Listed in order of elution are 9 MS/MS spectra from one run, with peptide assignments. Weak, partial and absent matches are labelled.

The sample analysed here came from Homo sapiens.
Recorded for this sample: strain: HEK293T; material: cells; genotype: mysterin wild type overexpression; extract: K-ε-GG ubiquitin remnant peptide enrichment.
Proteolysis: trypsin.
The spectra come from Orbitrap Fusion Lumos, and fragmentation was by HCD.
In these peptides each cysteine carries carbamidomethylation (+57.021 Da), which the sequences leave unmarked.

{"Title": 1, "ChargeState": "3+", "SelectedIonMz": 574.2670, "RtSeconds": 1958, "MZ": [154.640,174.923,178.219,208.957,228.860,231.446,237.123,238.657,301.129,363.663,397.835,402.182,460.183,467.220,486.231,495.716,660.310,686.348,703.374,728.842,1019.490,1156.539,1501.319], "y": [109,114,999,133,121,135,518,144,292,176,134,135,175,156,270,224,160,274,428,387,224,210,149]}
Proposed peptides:
#1 TYHYHCGVQDK[+114.0429]AK (0.55)
#2 TYHYHCGVQDKAK[+114.0429] (0.40)
The doubt is over which residue is modified.
What each peak is (best match): a2 (237.123); internal YH (301.129); b3 (402.182); b7(2+) (460.183); y11(3+) (486.231); y10(2+) (660.310); y5-NH3 (686.348); y5 (703.374); y11(2+) (728.842); y8 (1019.490); y9 (1156.539)

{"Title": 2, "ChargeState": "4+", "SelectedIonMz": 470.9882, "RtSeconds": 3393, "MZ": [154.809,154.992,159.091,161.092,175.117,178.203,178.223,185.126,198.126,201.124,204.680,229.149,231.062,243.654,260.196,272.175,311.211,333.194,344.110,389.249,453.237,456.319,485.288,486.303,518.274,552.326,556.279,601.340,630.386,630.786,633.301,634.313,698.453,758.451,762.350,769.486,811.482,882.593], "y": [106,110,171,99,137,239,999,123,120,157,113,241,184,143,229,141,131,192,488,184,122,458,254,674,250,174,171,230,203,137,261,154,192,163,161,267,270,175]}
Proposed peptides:
#1 KGWLTK[+114.0429]QYEDGQWK (0.75)
#2 K[+114.0429]GWLTKQYEDGQWK (0.15)
The doubt is over which residue is modified.
What each peak is (best match): W immonium (159.091); y2 (333.194); b4 (485.288); y4 (518.274); y5 (633.301); y6 (762.350)

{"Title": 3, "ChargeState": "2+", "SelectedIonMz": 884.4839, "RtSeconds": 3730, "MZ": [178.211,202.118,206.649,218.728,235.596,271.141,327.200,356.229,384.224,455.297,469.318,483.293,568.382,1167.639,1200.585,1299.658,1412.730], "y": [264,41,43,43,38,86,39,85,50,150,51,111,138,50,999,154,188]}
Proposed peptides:
#1 LK[+114.0429]LVPLNQESVEER (0.60)
What each peak is: b2 (356.229); internal K[+114.0429]LV (455.297); b3 (469.318); b4 (568.382); y10 (1200.585); y11 (1299.658); y12 (1412.730)

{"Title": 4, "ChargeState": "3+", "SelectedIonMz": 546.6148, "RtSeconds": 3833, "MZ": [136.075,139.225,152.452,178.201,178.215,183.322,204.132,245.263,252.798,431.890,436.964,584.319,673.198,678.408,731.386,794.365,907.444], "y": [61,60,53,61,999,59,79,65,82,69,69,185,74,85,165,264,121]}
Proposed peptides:
#1 K[+114.0429]AAQAFLSDWTASK (0.60)
What each peak is: b5 (584.319); b6 (731.386); y7 (794.365); y8 (907.444)

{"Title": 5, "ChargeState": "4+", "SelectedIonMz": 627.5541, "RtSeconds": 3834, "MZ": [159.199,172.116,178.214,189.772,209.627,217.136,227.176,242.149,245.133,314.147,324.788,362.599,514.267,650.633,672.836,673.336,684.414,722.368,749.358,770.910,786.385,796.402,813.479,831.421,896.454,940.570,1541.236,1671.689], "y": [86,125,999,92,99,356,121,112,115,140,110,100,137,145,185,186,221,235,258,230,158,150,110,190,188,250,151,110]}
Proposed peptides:
#1 MLQGESAEAFVAK[+114.0429]HAMHQTGHL (0.60)
What each peak is: a2 (217.136); b2 (245.133); y11(2+) (672.836); y11(2+)+i (673.336); y12(2+) (722.368); y14(2+) (831.421)

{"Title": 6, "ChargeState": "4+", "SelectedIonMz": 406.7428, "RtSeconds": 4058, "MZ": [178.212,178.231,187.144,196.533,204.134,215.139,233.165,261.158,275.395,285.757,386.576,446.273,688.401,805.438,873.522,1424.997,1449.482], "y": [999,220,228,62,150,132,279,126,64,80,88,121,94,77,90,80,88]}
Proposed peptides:
#1 LFITIYKDALK[+114.0429]GK (0.90)
Residues whose order the peaks leave open: L1-F2, I3-Y6, K7-L10, G12-K13
What each peak is: y2 (204.134); a2 (233.165); b2 (261.158); y3 (446.273); y7 (873.522)

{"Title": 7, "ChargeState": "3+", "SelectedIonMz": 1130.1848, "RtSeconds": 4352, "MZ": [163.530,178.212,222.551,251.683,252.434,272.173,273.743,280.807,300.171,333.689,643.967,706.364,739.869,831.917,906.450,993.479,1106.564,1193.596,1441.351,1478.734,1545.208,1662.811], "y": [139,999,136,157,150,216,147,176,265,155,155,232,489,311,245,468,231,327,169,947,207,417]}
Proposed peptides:
#1 LWTSASDQQMTEFSNPSPSTSISAEGK[+114.0429]TMR (0.90)
Residues whose order the peaks leave open: L1-W2, T3-N15, P16-S17, P18-T20, A24-E25, G26-R30
What each peak is: a2 (272.173); b2 (300.171); y5 (706.364); y13(2+) (739.869); y15(2+) (831.917); y7 (906.450); y8 (993.479); y9 (1106.564); y10 (1193.596); y13 (1478.734); y28(2+) (1545.208); y15 (1662.811)

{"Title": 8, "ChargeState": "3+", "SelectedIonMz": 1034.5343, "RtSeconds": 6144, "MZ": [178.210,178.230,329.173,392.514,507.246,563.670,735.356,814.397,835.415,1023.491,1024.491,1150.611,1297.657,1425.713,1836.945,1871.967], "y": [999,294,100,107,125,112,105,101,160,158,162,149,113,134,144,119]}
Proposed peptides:
#1 [+42.0106]-AAHGGSAASSALK[+114.0429]GLIQQFTTITGASESVGK (0.60)
What each peak is: y9 (835.415); b12 (1023.491); b12+i (1024.491); y12 (1150.611); y13 (1297.657); y14 (1425.713); y18 (1836.945)

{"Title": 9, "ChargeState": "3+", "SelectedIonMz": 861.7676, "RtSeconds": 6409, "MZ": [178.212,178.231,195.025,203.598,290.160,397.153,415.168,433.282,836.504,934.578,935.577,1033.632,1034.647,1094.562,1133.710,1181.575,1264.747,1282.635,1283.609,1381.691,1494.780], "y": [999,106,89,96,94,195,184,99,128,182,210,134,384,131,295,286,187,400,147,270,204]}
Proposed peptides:
#1 EMATISEDVIIVTSSLTK[+114.0429]DMTGK (0.50)
#2 EMATISEDVIIVTSSLTKDMTGK[+114.0429] (0.10)
The doubt is over which residue is modified.
What each peak is (best match): b4-H2O (415.168); y9 (1094.562); y10 (1181.575); y11 (1282.635); y12 (1381.691); y13 (1494.780)